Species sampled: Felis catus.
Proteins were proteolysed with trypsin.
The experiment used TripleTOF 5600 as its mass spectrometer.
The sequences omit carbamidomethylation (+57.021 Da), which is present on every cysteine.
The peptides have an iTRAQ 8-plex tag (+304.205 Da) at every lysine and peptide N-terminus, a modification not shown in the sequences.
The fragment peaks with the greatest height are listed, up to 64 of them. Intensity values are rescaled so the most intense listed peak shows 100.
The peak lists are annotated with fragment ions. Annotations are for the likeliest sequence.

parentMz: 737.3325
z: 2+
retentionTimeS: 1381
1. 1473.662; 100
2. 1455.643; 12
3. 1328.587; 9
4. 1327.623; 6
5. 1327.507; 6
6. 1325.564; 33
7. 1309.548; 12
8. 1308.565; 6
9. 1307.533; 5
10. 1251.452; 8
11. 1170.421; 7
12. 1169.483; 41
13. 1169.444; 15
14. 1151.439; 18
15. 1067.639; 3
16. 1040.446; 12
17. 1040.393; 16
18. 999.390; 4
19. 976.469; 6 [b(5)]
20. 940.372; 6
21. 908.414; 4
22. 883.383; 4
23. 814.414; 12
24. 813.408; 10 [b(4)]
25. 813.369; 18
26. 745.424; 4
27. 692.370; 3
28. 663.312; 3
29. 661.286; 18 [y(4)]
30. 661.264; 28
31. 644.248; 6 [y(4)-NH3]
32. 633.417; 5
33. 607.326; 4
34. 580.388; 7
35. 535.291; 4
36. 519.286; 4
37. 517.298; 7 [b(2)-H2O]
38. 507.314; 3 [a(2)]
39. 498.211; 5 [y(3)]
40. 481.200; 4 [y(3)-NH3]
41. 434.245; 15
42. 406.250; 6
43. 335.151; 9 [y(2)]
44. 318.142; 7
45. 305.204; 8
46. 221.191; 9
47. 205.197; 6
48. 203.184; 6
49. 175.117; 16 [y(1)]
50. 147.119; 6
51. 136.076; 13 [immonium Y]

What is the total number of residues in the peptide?
A total of 8 residues.

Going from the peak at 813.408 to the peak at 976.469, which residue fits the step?
The interval measures 163.061 and matches tyrosine (Y), residue mass 163.063.

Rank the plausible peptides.
ETYDYYCR
Reliability: 95%

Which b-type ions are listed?
b4 and b5.

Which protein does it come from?
Titin (TTN, A0ABI8A553), residues 33806 to 33813.

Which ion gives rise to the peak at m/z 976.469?
You are looking at b(5) at m/z 976.469, which corresponds to the first 5 residues (ETYDY), charge 1+.

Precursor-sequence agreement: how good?
The theoretical value, m/z 737.3347, yields a relative error of -3.0 ppm.